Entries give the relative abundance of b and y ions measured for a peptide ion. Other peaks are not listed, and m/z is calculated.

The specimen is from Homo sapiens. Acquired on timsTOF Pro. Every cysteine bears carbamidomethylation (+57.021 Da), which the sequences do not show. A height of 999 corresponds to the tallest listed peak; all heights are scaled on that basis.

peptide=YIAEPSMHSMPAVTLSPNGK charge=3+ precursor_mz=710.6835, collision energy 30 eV
277.155[353] [b2] 348.192[480] [b3]
415.230[426] [y4] 465.213[926] [b8^2]
477.234[999] [b4] 492.280[913] [y10^2]
502.262[626] [y5] 508.729[746] [b9^2]
574.249[486] [b10^2] 615.346[180] [y6]
622.776[373] [b11^2] 658.294[340] [b12^2]
707.828[653] [b13^2] 716.394[573] [y7]
735.366[593] [y14^2] 778.882[586] [y15^2]
815.462[346] [y8] 827.408[440] [y16^2]
886.499[426] [y9] 891.929[726] [y17^2]
927.448[886] [y18^2] 983.552[366] [y10]
983.990[506] [y19^2] 1016.451[440] [b9]
1147.491[353] [b10] 1201.625[280] [y12]
1338.683[246] [y13]

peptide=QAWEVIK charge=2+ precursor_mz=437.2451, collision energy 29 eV
260.197[999] [y2] 359.265[622] [y3]
488.308[535] [y4] 515.225[631] [b4]
674.387[289] [y5] 745.424[561] [y6]

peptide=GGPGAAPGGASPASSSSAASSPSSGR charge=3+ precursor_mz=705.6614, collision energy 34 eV
411.199[360] [b6] 503.257[549] [y5]
677.321[999] [y7] 748.358[311] [y8]
819.396[279] [y9] 852.893[565] [y20^2]
948.453[516] [b13]

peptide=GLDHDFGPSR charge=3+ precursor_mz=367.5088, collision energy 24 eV
262.151[679] [y2] 359.204[669] [y3]
416.225[594] [y4] 423.199[603] [b4]
465.707[735] [y8^2] 563.294[773] [y5]
678.321[999] [y6]

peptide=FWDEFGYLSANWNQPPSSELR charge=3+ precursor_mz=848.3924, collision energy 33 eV
334.155[809] [b2] 393.211[819] [y7^2]
449.182[680] [b3] 504.278[590] [y4]
688.362[230] [y6] 725.293[719] [b5]
785.415[999] [y7] 913.474[559] [y8]
945.378[400] [b7] 1027.517[579] [y9]
1216.531[459] [b10]

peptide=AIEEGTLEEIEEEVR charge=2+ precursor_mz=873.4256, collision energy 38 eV
274.187[212] [y2] 314.171[808] [b3]
403.230[484] [y3] 443.214[367] [b4]
500.235[413] [b5] 532.273[833] [y4]
601.283[194] [b6] 661.315[593] [y5]
714.367[233] [b7] 774.399[420] [y6]
843.409[300] [b8] 903.442[671] [y7]
972.452[176] [b9] 1032.484[999] [y8]
1085.536[109] [b10] 1145.568[279] [y9]
1246.616[194] [y10] 1303.638[219] [y11]
1343.621[141] [b12] 1432.680[254] [y12]
1561.723[159] [y13]

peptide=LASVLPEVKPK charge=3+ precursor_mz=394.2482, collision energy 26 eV
244.166[466] [y2] 349.216[702] [y6^2]
405.758[925] [y7^2] 471.329[439] [y4]
498.808[999] [y9^2] 600.372[398] [y5]
697.424[742] [y6] 810.508[702] [y7]
996.609[61] [y9]

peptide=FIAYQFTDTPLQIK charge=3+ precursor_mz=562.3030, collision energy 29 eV
261.160[384] [b2] 332.197[999] [b3]
388.255[469] [y3] 495.260[305] [b4]
501.340[593] [y4] 598.392[525] [y5]
623.319[401] [b5] 699.440[310] [y6]
814.467[192] [y7] 915.515[547] [y8]
1062.583[243] [y9]

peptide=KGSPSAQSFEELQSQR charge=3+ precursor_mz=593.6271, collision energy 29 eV
303.178[351] [y2] 372.188[49] [b8^2]
390.210[707] [y3] 445.222[367] [y7^2]
457.241[524] [b5] 510.243[464] [b10^2]
518.268[761] [y4] 518.757[421] [y8^2]
528.278[481] [b6] 631.352[713] [y5]
656.336[367] [b7] 695.336[616] [b13^2]
738.852[65] [b14^2] 743.368[978] [b8]
760.395[999] [y6] 889.437[302] [y7]
890.437[751] [b9] 1019.479[535] [b10]
1036.506[319] [y8] 1123.538[194] [y9]
1148.522[330] [b11] 1261.606[221] [b12]